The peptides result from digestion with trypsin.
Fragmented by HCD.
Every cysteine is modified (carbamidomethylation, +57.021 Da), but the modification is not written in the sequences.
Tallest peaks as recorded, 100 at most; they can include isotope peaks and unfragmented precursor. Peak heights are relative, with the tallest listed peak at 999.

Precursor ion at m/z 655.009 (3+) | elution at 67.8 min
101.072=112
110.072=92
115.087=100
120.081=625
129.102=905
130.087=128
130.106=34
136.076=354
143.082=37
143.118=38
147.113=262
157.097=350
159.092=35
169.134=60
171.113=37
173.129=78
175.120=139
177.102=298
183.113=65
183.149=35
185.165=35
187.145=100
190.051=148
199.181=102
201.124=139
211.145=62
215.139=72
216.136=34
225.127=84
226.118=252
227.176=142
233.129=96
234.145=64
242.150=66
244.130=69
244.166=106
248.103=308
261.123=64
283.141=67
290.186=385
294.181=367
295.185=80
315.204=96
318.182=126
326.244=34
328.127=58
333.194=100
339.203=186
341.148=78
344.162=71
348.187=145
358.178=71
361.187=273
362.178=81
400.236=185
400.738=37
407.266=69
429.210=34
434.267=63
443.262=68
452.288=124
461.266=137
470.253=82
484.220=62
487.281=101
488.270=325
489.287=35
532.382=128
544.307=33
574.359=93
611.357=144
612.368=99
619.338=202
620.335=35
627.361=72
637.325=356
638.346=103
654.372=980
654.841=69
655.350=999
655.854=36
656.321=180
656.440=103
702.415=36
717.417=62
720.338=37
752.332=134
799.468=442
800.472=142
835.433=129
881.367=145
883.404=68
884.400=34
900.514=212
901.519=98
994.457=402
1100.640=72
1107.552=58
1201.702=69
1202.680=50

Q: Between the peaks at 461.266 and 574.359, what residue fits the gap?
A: The separation is 113.093, consistent with leucine or isoleucine (L/I) at residue mass 113.084.

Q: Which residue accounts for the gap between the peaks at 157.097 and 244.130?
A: Spacing 87.033 -> serine (S), residue mass 87.032.

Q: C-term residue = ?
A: Residue: lysine (K).

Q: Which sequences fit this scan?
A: [Carbamyl]-LSGSNPYTTVTPQIINSK
ID confidence: 0.99

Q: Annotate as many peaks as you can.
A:
- 129.102: a1
- 799.468: y7
- 136.076: immonium Y
- 157.097: b1
- 147.113: y1
- 226.118: b2-18
- 900.514: y8
- 339.203: int(PQI)
- 400.236: y7(2+)
- 348.187: y3
- 800.472: y7+i
- 461.266: y4
- 130.087: y1-17
- 452.288: int(PQII)
- 101.072: immonium Q
- 901.519: y8+i
- 574.359: y5
- 1100.640: y10
- 244.130: b2
- 443.262: y4-18
- 283.141: b3-18
- 234.145: y2
- 484.220: b5-18
- 400.738: y7(2+)+i
- 702.415: y6
- 216.136: a2
- 130.106: a1+i

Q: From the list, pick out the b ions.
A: b1 and b2.

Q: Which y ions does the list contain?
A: y1, y2, y3, y4, y5, y6, y7, y8 and y10.

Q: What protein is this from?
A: Alpha-actinin-4 (ACTN4, O43707), residues 605 to 622.

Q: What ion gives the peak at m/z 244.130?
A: Peak at m/z 244.130, assigned b2: the first 2 residues (LS), charge 1+.